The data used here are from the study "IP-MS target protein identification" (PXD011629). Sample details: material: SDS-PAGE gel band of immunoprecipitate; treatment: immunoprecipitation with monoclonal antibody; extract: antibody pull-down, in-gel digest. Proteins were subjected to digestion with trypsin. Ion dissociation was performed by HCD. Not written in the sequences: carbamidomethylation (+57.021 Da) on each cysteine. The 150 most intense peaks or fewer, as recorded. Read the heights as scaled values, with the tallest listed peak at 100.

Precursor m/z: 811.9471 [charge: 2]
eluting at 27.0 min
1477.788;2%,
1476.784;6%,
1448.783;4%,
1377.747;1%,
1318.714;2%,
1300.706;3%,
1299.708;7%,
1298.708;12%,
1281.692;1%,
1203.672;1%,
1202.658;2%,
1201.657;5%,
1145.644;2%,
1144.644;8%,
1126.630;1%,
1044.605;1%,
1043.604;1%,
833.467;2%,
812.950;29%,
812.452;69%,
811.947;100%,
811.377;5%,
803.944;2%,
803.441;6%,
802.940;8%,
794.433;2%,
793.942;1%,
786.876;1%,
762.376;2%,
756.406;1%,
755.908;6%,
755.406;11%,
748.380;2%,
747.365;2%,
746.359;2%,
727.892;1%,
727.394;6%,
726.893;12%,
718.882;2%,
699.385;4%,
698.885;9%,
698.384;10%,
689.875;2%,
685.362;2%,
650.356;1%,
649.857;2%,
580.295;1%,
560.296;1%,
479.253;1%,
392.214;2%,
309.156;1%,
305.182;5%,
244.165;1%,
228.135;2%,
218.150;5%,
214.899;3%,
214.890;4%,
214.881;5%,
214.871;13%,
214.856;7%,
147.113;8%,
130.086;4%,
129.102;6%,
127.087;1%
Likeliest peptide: LGGPPGPTRPLTSSSAK (prob. 99%)
Molecular formula: C70H119N21O23; Error: +0.5 ppm; Protein match: Tether containing UBX domain for GLUT4 (ASPSCR1, Q9BZE9); Organism: Homo sapiens; Observed mass: 1621.880 Da
Peak annotations:
147.113  y1 +K
218.150  y2 +A
305.182  y3 +S
392.214  y4 +S
580.295  y6 +TS
1201.657  y12
1298.708  y13 +P
649.857  y13²⁺
698.384  y14²⁺ +P
726.893  y15²⁺ +G
755.406  y16²⁺ +G
228.135  b3 +LGG
833.467  b9
1043.604  b11 +PL
1144.644  b12 +T
1318.714  b14 +SS
1476.784  b16 +SA
129.102  y1-H2O
130.086  y1-NH3
1281.692  y13-NH3
1377.747  y14-H2O
689.875  y14-NH3²⁺
1126.630  b12-H2O
1448.783  a16
802.940  p-H2O²⁺
811.947  p²⁺
309.156  internal-GGPP
650.356  y13²⁺ 13C
698.885  y14²⁺ 13C
699.385  y14²⁺ 13C2
727.394  y15²⁺ 13C
727.892  y15²⁺ 13C2
755.908  y16²⁺ 13C
756.406  y16²⁺ 13C2
803.441  p-H2O²⁺ 13C
803.944  p-H2O²⁺ 13C2
812.452  p²⁺ 13C
812.950  p²⁺ 13C2
1044.605  b11 13C
1145.644  b12 13C
1202.658  y12 13C
1203.672  y12 13C2
1299.708  y13 13C
1300.706  y13 13C2
1477.788  b16 13C